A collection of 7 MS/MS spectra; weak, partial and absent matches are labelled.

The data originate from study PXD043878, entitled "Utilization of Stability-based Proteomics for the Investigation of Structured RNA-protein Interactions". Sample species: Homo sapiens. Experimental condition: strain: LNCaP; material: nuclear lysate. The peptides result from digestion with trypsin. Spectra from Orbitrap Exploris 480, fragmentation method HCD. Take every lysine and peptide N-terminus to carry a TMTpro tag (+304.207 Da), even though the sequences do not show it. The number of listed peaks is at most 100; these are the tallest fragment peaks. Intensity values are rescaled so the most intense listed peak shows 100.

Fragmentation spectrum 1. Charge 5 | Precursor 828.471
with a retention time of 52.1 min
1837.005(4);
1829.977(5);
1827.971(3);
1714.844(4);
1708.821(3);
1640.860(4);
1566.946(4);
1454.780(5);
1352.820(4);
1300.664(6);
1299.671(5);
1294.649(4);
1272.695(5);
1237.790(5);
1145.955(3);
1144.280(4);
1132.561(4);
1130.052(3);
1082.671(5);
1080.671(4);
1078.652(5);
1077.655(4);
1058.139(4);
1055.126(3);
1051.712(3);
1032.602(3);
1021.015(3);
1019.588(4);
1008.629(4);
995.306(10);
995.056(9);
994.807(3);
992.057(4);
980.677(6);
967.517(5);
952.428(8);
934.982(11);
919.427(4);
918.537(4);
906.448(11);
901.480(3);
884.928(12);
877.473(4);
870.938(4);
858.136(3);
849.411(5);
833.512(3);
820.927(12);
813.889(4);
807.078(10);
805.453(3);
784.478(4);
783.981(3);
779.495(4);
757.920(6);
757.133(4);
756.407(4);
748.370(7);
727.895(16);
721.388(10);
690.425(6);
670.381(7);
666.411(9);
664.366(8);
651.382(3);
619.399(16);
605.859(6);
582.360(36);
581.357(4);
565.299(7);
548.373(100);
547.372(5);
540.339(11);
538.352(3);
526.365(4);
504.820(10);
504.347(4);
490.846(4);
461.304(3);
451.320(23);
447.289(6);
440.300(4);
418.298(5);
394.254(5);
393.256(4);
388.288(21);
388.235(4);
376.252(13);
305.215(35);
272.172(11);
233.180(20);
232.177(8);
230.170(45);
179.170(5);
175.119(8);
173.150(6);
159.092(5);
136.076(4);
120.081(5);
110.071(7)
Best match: AAKEAMEDGEIDGNKVTLDWAKPK picked at isotope +1
How sure: likely, 75%
Other contenders: AAKEAMEDGEIDGN(deam)KVTLDWAKPK - long shot, 25%
Deamidation and a 13C precursor both add about 1 Da.
Neutral mass: 4137.319 Da (M+1 peak)
Fragment assignments (best match): 548.373 = y2 | 305.215 = tag ion | 451.320 = y1 | 727.895 = b8 2+ | 619.399 = y5 2+ | 376.252 = b1 | 820.927 = b10 2+ | 540.339 = b5 2+ | 934.982 = b12 2+ | 504.820 = b4 2+ | 670.381 = b7 2+ | 690.425 = int WAK | 980.677 = y3 | 605.859 = b6 2+ | 447.289 = b2 | 1237.790 = y5 | 1454.780 = b8 | 967.517 = b19 3+ | 159.092 = imm(W) | 440.300 = b3 2+ | 756.407 = b9 2+ | 1566.946 = y8 | 1008.629 = b4 | 784.478 = y8 2+ isotope | 526.365 = y4 2+ | 877.473 = b11 2+ | 757.133 = y12 3+ | 1352.820 = y6 | 490.846 = y3 2+ | 1051.712 = y4 | 783.981 = y8 2+ | 833.512 = y9 2+ | 805.453 = int DWAK

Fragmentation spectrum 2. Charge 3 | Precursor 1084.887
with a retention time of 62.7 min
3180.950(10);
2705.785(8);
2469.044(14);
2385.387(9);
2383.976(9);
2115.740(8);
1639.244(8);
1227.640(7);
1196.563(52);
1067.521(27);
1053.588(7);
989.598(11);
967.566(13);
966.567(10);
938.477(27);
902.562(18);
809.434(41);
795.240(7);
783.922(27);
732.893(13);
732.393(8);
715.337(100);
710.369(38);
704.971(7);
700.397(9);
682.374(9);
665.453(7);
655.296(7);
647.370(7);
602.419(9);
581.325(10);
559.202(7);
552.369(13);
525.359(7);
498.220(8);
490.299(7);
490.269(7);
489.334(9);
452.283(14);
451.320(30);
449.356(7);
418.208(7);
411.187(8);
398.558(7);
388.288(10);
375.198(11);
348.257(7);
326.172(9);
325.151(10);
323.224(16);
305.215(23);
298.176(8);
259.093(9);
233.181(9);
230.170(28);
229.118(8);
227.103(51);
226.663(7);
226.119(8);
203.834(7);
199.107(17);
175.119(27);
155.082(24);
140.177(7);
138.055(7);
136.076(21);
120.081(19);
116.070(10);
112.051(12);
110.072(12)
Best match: FEEVEEEPEVIPGPPSESPGM(ox)LTK picked at isotope +1
How sure: very likely, 95%
Other contenders: -
Cleavages seen: 13 of 23 | Neutral mass: 3251.639 Da (M+1 peak)
Fragment assignments: 1196.563 = b7 | 809.434 = b4 | 710.369 = b3 | 451.320 = y1 | 938.477 = b5 | 1067.521 = b6 | 305.215 = tag ion | 120.081 = imm(F) | 902.562 = y6-CH4SO | 452.283 = b1 | 732.893 = y11 2+ isotope | 967.566 = y6 isotope | 552.369 = y2 | 989.598 = y7-CH4SO | 581.325 = b2 | 966.567 = y6 | 326.172 = int PEV | 682.374 = a3 | 411.187 = int PPSE | 732.393 = y11 2+ | 498.220 = int PPSES | 1053.588 = y7 | 665.453 = y3

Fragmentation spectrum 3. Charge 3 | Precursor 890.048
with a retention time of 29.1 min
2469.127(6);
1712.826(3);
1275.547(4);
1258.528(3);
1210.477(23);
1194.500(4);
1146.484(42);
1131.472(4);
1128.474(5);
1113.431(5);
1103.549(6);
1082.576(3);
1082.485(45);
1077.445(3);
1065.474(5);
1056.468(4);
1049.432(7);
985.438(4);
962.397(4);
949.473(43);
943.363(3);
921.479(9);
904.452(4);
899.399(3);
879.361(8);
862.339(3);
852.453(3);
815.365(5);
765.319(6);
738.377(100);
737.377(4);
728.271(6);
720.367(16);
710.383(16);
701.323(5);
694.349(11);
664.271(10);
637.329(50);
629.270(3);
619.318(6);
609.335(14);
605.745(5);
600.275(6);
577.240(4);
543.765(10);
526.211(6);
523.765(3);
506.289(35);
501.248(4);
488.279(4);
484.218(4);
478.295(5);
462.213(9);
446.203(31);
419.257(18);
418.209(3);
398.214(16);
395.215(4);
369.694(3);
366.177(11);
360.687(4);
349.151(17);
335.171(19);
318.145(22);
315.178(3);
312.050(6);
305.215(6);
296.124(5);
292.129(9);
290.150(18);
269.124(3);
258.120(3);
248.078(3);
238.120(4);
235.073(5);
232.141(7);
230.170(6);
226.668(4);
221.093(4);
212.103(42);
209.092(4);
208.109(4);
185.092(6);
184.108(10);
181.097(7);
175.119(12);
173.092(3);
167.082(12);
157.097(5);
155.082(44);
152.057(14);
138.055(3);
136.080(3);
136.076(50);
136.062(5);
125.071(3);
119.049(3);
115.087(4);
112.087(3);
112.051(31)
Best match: NSMTPNPGYQPSM(ox)NTSDM(diox)MGR
How sure: toss-up, 50%
Other contenders: NSMTPNPGYQPSM(ox)NTSDMM(diox)GR - toss-up, 40%
Localization is not certain.
Neutral mass: 2667.122 Da
Fragment assignments (best match): 738.377 = b4 | 136.076 = imm(Y) | 637.329 = b3 | 949.473 = b6 | 506.289 = b2 | 446.203 = int PGYQ | 1210.477 = y11-CH4SO | 318.145 = int PGY | 419.257 = b1 | 349.151 = int GYQ | 720.367 = b4-H2O | 710.383 = a4 | 609.335 = a3 | 175.119 = y1 | 366.177 = int PNPG | 921.479 = a6 | 232.141 = y2 | 1103.549 = b8 | 728.271 = y6 | 305.215 = tag ion | 619.318 = b3-H2O | 526.211 = y4 | 1113.431 = y10-CH4SO | 478.295 = a2 | 488.279 = b2-H2O | 112.087 = imm(R-NH3) | 269.124 = int NPG | 943.363 = y8

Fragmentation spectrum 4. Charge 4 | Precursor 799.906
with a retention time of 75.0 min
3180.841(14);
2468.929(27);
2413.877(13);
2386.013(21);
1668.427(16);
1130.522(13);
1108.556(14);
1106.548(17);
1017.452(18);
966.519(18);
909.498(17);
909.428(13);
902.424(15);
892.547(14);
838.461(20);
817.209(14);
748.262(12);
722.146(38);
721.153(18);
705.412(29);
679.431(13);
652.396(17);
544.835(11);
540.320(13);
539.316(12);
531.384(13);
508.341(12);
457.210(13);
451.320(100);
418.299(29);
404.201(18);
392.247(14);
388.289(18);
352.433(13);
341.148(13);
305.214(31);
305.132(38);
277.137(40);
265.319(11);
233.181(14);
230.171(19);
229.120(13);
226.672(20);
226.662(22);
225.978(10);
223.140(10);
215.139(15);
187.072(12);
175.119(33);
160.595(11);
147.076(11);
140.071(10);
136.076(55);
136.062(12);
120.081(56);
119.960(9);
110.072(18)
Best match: SFLADAGYGEQELDANSALMELDK picked at isotope +1
How sure: likely, 80%
Other contenders: SFLADAGYGEQELDAN(deam)SALMELDK - long shot, 5%
Deamidation and a 13C precursor both add about 1 Da.
Neutral mass: 3195.595 Da (M+1 peak)
Fragment assignments (best match): 451.320 = y1 | 120.081 = imm(F) | 136.076 = imm(Y) | 305.214 = tag ion | 838.461 = b5 | 966.519 = b7 | 1106.548 = y17-H2O 2+ | 909.498 = b6 | 652.396 = b3 | 392.247 = b1 | 540.320 = b2 isotope | 679.431 = y3 | 539.316 = b2

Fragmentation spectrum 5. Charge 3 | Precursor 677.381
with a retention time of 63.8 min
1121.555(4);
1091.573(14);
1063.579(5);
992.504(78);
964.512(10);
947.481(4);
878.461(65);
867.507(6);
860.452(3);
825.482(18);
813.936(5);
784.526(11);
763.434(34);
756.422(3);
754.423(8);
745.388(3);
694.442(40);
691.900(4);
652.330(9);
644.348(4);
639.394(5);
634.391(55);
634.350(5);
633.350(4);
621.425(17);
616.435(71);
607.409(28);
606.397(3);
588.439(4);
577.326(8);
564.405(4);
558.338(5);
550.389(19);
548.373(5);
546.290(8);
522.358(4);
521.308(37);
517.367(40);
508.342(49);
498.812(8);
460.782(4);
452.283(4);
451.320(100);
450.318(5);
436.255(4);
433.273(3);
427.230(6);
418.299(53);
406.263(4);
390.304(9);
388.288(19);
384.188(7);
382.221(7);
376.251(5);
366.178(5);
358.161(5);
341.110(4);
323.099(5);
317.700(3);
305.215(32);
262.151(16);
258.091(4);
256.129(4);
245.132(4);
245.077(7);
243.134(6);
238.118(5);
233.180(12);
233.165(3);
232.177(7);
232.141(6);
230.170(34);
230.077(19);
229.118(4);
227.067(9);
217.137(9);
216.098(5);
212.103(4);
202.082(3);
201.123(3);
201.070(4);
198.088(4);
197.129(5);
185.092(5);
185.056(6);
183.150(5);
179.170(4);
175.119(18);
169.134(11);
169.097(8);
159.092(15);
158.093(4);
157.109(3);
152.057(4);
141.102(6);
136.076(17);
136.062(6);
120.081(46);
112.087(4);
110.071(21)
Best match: ICLEDNVLMSGVK picked at isotope +1
How sure: near certain, 99%
Other contenders: -
Cleavages seen: 12 of 12 | Neutral mass: 2029.121 Da (M+1 peak)
Fragment assignments: 451.320 = y1 | 992.504 = b6 | 878.461 = b5 | 634.391 = b3 | 418.299 = b1 | 694.442 = y4 | 521.308 = b2 | 763.434 = b4 | 305.215 = tag ion | 607.409 = y3 | 230.077 = int DN | 550.389 = y2 | 825.482 = y5 | 1091.573 = b7 | 964.512 = a6 | 390.304 = a1 | 227.067 = int ED-H2O | 217.137 = int LM-CO | 245.077 = int ED | 243.134 = int LE | 358.161 = int LED | 1063.579 = a7 | 245.132 = int LM | 460.782 = y6-H2O 2+ | 202.082 = int DN-CO | 606.397 = a3 | 860.452 = b5-H2O

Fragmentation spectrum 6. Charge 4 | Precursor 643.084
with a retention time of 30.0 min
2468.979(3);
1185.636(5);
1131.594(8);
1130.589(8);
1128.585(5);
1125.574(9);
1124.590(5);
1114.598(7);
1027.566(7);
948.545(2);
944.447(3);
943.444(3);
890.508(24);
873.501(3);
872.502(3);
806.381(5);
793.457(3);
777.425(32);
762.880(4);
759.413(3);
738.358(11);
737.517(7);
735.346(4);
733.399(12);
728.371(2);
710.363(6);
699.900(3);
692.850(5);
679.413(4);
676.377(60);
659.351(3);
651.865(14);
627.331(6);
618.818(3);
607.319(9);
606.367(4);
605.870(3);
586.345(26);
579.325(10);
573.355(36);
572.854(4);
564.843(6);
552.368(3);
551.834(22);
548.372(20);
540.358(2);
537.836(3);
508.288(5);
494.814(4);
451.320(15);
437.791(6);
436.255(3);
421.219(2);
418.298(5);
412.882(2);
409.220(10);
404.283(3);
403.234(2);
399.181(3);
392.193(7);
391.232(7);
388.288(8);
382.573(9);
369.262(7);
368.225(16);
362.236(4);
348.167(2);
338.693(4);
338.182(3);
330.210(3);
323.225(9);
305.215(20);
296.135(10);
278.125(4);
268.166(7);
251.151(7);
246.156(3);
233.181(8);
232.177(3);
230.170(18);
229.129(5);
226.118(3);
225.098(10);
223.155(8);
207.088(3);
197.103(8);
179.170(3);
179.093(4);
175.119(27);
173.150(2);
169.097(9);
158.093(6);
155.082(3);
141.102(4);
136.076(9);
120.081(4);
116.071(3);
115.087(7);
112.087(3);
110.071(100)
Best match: KHNNC(triox)MASHLTPAVYAR
How sure: very likely, 90%
Other contenders: -
Cleavages seen: 16 of 16 | Neutral mass: 2568.307 Da
Fragment assignments: 110.071 = imm(H) | 676.377 = y6 | 777.425 = y7 | 175.119 = y1 | 890.508 = y8 | 551.834 = b4 2+ | 305.215 = tag ion | 368.225 = b4 3+ | 225.098 = int SH | 296.135 = int ASH | 409.220 = y3 | 579.325 = y5 | 169.097 = int PA | 136.076 = imm(Y) | 197.103 = int SH-CO | 223.155 = int HL-CO | 737.517 = b1 | 369.262 = b1 2+ | 251.151 = int HL | 392.193 = y3-NH3 | 1114.598 = y10 | 268.166 = int PAV | 1027.566 = y9 | 437.791 = b2 2+ | 627.331 = b5 2+ | 158.093 = y1-NH3 | 229.129 = y2-NH3 | 508.288 = y4 | 692.850 = b6 2+ | 1185.636 = y11 | 338.693 = y6 2+ | 141.102 = int PA-CO | 278.125 = int ASH-H2O | 762.880 = b8-H2O 2+ | 494.814 = b3 2+ | 112.087 = imm(R-NH3) | 338.182 = int SHL | 618.818 = b5-NH3 2+ | 330.210 = b3 3+ | 659.351 = y6-NH3 | 759.413 = y7-H2O | 873.501 = y8-H2O isotope | 872.502 = y8-H2O | 207.088 = int SH-H2O | 246.156 = y2 | 728.371 = b7 2+

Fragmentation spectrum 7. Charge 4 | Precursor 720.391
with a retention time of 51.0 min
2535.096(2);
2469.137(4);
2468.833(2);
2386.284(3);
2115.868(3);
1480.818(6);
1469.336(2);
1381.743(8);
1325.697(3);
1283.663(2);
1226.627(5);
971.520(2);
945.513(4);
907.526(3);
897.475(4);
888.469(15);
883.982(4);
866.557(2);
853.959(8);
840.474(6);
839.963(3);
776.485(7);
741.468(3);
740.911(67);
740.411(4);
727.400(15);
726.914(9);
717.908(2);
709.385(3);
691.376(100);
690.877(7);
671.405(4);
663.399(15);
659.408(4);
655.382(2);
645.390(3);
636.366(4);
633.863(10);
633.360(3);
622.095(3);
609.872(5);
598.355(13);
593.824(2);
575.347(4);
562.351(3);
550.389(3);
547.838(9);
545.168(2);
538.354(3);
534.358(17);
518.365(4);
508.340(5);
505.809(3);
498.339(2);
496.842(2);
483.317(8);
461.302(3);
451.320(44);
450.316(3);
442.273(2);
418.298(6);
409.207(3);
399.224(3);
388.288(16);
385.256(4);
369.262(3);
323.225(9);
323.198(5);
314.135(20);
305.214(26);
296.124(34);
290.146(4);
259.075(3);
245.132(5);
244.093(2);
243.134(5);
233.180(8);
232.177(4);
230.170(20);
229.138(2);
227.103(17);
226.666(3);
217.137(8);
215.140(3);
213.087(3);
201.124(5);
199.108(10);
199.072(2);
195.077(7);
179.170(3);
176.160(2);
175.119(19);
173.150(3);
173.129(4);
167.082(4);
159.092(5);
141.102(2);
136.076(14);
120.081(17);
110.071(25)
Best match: KEVEGDDVPESIMLEM(ox)K picked at isotope +1
How sure: near certain, 99%
Other contenders: -
Cleavages seen: 13 of 16 | Neutral mass: 2877.535 Da (M+1 peak)
Fragment assignments: 691.376 = b7 2+ | 740.911 = b8 2+ | 451.320 = y1 | 296.124 = int PES-H2O | 305.214 = tag ion | 314.135 = int PES | 534.358 = y2-CH4SO | 888.469 = b11-H2O 2+ | 663.399 = y3-CH4SO | 727.400 = y3 | 598.355 = y2 | 633.863 = b6 2+ | 547.838 = b4 2+ | 1381.743 = b7 | 483.317 = b3 2+ | 853.959 = b10 2+ | 776.485 = y4-CH4SO | 1480.818 = b8 | 897.475 = b11 2+ | 907.526 = y5-CH4SO | 709.385 = y3-H2O | 369.262 = b1 2+ | 866.557 = b2 | 971.520 = y5 | 1283.663 = y8-NH3